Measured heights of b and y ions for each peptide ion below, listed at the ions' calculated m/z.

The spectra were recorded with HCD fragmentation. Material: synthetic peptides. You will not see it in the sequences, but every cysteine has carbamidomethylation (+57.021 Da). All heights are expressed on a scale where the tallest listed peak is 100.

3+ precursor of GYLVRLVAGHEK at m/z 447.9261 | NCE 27
147.113/4 <y1>
207.111/1 <y3++>
221.092/10 <b2>
235.622/1 <y4++>
271.140/2 <y5++>
276.155/2 <y2>
295.176/1 <b5++>
320.674/1 <y6++>
334.176/2 <b3>
351.719/1 <b6++>
377.216/1 <y7++>
413.214/1 <y3>
433.245/1 <b4>
455.267/5 <y8++>
470.236/3 <y4>
504.801/36 <y9++>
541.273/11 <y5>
561.343/100 <y10++>
589.346/2 <b5>
598.333/1 <b11++>
640.341/2 <y6>
642.875/1 <y11++>
702.430/3 <b6>
753.425/1 <y7>

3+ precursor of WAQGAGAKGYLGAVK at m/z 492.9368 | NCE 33
147.113/78 <y1>
244.166/1 <y5++>
246.181/43 <y2>
258.124/26 <b2>
317.218/11 <y3>
374.240/38 <y4>
386.182/5 <b3>
414.212/1 <b9++>
418.255/13 <y8++>
453.774/3 <y9++>
482.285/16 <y10++>
487.324/23 <y5>
517.803/18 <y11++>
546.314/68 <y12++>
610.343/24 <y13++>
645.862/81 <y14++>
650.387/14 <y6>
665.849/1 <b14++>
707.409/100 <y7>
827.416/1 <b9>
835.504/28 <y8>
906.541/6 <y9>
963.562/27 <y10>
1034.599/8 <y11>
1091.621/31 <y12>

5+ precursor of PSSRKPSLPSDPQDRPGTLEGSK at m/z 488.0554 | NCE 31
147.113/22 <y1>
185.092/10 <b2>
234.145/7 <y2>
291.166/15 <y3>
317.519/7 <b9+++>
384.872/7 <b11+++>
420.209/15 <y4>
427.248/38 <b8++>
428.225/4 <b4>
428.890/100 <y12+++>
472.762/13 <y9++>
475.775/8 <b9++>
519.291/18 <b10++>
530.275/47 <y10++>
550.285/7 <b15+++>
576.804/75 <b11++>
594.304/46 <y11++>
595.299/11 <y17+++>
635.326/15 <b18+++>
642.831/60 <y12++>
788.415/5 <y8>
853.489/16 <b8>

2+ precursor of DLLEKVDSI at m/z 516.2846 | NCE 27
132.102/16 <y1>
219.134/14 <y2>
229.118/76 <b2>
334.161/2 <y3>
342.202/10 <b3>
402.229/19 <y7++>
433.229/2 <y4>
458.771/1 <y8++>
471.245/4 <b4>
561.324/26 <y5>
599.340/1 <b5>
690.367/69 <y6>
698.408/6 <b6>
803.451/100 <y7>
813.435/12 <b7>
900.467/12 <b8>

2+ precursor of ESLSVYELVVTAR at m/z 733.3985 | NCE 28
175.119/7 <y1>
217.082/7 <b2>
246.156/3 <y2>
330.166/4 <b3>
347.204/11 <y3>
417.198/4 <b4>
446.272/18 <y4>
516.266/2 <b5>
545.341/22 <y5>
658.425/20 <y6>
679.330/3 <b6>
787.467/37 <y7>
950.531/100 <y8>
1049.599/24 <y9>
1136.631/27 <y10>
1249.715/6 <y11>

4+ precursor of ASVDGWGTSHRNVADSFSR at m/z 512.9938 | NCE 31
159.076/37 <b2>
175.119/15 <y1>
262.151/5 <y2>
478.568/6 <y13+++>
496.251/28 <y4>
526.268/11 <y9++>
540.594/11 <y14+++>
559.601/42 <y15+++>
594.797/9 <y10++>
597.943/77 <y16+++>
611.278/19 <y5>
630.966/23 <y17+++>
638.313/23 <y11++>
659.977/21 <y18+++>
682.315/16 <y6>
684.326/7 <b13++>
688.837/15 <y12++>
717.348/100 <y13++>
781.384/8 <y7>
810.387/11 <y14++>
838.898/32 <y15++>
896.411/37 <y16++>

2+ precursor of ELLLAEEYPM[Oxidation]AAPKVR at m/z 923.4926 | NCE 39
175.119/19 <y1>
243.134/100 <b2>
274.187/3 <y2>
356.218/30 <b3>
443.252/3 <y8++>
469.302/3 <b4>
499.335/30 <y4>
570.372/14 <y5>
641.409/16 <y6>
669.382/4 <b6>
885.497/18 <y8>
1048.561/5 <y9>
1177.603/2 <y10>
1306.646/3 <y11>
1377.683/5 <y12>

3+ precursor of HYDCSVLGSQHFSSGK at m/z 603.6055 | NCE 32
147.113/15 <y1>
204.134/10 <y2>
208.582/7 <b3++>
291.166/12 <y3>
301.130/36 <b2>
331.666/15 <y6++>
378.198/24 <y4>
381.647/7 <b6++>
416.156/9 <b3>
467.723/16 <y9++>
524.265/24 <y10++>
525.267/38 <y5>
576.187/7 <b4>
642.775/11 <b11++>
662.326/43 <y6>
663.219/52 <b5>
754.844/10 <y14++>
762.288/66 <b6>
790.384/12 <y7>
836.375/9 <y15++>
875.372/15 <b7>
877.416/18 <y8>
934.438/100 <y9>
1047.522/57 <y10>
1147.484/8 <b10>

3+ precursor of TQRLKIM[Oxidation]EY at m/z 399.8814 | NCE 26
182.081/70 <y1>
193.611/2 <b3++>
230.114/6 <b2>
314.200/2 <b5++>
370.742/7 <b6++>
386.215/6 <b3>
444.260/30 <b7++>
458.159/1 <y3>
484.765/8 <y7++>
499.299/9 <b4>
508.781/100 <b8++>
548.795/13 <y8++>
627.394/6 <b5>
740.478/4 <b6>

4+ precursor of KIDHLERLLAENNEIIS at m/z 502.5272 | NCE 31
106.050/26 <y1>
110.071/3 <imm(H)>
219.134/28 <y2>
242.186/1 <b2>
357.213/6 <b3>
397.240/2 <b10+++>
440.254/4 <b11+++>
446.754/1 <b7++>
478.268/11 <b12+++>
494.272/4 <b4>
516.283/18 <b13+++>
559.297/11 <b14+++>
559.838/10 <b9++>
595.356/13 <b10++>
607.356/2 <b5>
659.878/24 <b11++>
716.899/57 <b12++>
736.399/1 <b6>
773.920/80 <b13++>
838.442/100 <b14++>
894.984/10 <b15++>
1118.668/3 <b9>
1189.705/2 <b10>
1318.748/1 <b11>
1432.791/1 <b12>

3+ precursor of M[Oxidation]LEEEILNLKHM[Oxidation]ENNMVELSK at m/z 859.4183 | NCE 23
147.113/6 <y1>
234.145/12 <y2>
261.127/47 <b2>
347.229/12 <y3>
390.169/29 <b3>
476.271/9 <y4>
519.212/12 <b4>
648.255/16 <b5>
674.305/25 <y11++>
738.353/17 <y12++>
761.339/14 <b6>
794.895/18 <y13++>
820.423/7 <y7>
851.916/36 <y14++>
874.423/14 <b7>
908.458/51 <y15++>
965.000/28 <y16++>
988.466/8 <b8>
1001.458/10 <b16++>
1029.522/40 <y17++>
1094.043/70 <y18++>
1101.550/14 <b9>
1115.513/11 <b18++>
1158.564/100 <y19++>
1215.106/10 <y20++>

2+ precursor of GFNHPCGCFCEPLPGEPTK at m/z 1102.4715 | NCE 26
147.113/5 <y1>
345.213/62 <y3>
456.199/38 <b4>
474.256/4 <y4>
531.277/5 <y5>
553.252/5 <b5>
628.330/100 <y6>
713.282/4 <b6>
838.467/32 <y8>
874.876/20 <y15++>
930.369/7 <b16++>
943.405/12 <y16++>
1237.434/4 <b10>
1274.609/6 <y11>
1366.476/24 <b11>
1491.661/5 <y13>
1576.613/41 <b13>
1748.744/33 <y15>
1859.730/17 <b16>